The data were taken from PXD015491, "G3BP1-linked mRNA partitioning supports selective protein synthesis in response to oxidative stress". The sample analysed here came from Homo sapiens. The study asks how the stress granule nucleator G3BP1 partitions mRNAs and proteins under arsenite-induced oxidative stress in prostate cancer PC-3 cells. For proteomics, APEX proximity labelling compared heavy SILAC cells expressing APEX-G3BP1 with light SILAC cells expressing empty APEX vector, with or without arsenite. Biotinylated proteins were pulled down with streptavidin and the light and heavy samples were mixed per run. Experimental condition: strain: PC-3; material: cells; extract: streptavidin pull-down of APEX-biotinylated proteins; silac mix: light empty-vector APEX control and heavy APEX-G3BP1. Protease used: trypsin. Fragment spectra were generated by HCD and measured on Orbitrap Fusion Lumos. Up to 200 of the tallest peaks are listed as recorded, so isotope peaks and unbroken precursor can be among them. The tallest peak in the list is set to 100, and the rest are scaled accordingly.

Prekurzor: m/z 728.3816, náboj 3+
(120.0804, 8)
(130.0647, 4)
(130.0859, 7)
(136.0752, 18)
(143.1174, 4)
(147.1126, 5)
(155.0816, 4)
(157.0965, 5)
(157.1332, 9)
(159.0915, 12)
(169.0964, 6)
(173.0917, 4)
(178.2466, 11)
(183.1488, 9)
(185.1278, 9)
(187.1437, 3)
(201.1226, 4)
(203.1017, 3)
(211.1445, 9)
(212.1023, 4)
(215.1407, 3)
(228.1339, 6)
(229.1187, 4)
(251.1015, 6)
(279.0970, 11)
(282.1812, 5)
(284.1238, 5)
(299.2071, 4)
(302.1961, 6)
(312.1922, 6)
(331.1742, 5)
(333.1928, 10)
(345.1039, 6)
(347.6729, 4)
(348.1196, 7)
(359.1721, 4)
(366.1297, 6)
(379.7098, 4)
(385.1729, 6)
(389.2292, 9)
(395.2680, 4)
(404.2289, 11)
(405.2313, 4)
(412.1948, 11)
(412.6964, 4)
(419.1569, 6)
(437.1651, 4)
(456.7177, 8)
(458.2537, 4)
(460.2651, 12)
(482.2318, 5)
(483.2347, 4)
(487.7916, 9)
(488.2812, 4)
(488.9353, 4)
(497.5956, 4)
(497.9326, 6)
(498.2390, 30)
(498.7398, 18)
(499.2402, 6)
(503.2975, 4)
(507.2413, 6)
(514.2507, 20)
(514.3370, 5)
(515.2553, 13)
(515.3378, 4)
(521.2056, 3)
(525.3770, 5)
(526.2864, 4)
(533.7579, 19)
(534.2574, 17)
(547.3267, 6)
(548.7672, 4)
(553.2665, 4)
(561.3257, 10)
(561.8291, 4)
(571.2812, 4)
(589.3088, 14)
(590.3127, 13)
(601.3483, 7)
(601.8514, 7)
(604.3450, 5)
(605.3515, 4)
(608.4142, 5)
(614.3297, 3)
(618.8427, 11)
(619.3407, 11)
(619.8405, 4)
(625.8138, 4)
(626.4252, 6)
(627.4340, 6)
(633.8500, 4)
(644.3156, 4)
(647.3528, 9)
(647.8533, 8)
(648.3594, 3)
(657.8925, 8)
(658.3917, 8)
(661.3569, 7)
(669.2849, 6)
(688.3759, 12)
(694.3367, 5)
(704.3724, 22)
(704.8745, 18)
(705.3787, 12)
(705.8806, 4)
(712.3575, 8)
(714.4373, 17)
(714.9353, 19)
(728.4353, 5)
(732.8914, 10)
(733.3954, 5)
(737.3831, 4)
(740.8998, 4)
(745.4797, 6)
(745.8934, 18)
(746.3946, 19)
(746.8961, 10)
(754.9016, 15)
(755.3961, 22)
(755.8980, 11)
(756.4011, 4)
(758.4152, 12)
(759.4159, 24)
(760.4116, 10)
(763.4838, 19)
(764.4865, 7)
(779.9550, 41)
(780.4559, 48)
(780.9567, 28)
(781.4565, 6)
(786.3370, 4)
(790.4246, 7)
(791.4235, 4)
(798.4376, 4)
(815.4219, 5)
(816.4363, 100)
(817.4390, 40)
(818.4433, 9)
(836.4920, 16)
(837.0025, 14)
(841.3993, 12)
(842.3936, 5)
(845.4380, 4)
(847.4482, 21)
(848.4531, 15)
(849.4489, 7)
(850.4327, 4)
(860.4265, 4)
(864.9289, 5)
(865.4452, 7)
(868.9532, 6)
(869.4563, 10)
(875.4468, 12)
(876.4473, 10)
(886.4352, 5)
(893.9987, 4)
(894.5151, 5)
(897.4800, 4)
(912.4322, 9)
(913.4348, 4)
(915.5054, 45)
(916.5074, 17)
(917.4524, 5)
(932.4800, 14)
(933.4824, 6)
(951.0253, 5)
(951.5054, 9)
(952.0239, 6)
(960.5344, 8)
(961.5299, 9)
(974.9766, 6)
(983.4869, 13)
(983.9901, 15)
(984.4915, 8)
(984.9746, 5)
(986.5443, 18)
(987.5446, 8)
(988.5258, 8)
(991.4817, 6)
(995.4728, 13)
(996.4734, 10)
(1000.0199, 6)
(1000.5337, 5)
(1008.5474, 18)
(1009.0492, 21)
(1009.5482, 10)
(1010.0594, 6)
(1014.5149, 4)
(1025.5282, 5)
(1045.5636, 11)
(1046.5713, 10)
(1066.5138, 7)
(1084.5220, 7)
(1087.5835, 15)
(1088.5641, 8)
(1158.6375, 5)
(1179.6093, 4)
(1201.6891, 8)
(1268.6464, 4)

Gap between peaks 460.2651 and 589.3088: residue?
The observed gap, 129.0437, agrees with the residue mass of glutamate (E), 129.0426.

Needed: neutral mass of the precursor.
Neutral mass: 2182.123 Da; formula: (m/z − 1.00728) × 3.

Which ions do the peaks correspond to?
816.4363: y8
915.5054: y9
817.4390: y8 isotope
759.4159: y7
514.2507: int PITSD
986.5443: y10
916.5074: y9 isotope
1087.5835: y11
589.3088: y5
515.2553: int PITSD isotope
688.3759: y6
460.2651: y4
818.4433: y8 2nd isotope
389.2292: y3
185.1278: b2
157.1332: a2
120.0804: immonium F
987.5446: y10 isotope
302.1961: y2
228.1339: int AVG
312.1922: int PIT
1000.0199: y20(2+)
282.1812: b3
1158.6375: y12
1025.5282: b10
886.4352: y18-17(2+)
1268.6464: b13
458.2537: y9(2+)
395.2680: b4

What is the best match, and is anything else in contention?
LAPITSDPTEATAVGAVEASFK[+8.0142]
Match confidence: 99%

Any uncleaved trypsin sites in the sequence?
The peptide contains none.

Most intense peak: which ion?
mz=816.4363; ion=y8; description=the last 8 residues (GAVEASFK), charge 1+

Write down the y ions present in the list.
y2, y3, y4, y5, y6, y7, y8, y9, y10, y11, y12 and y20.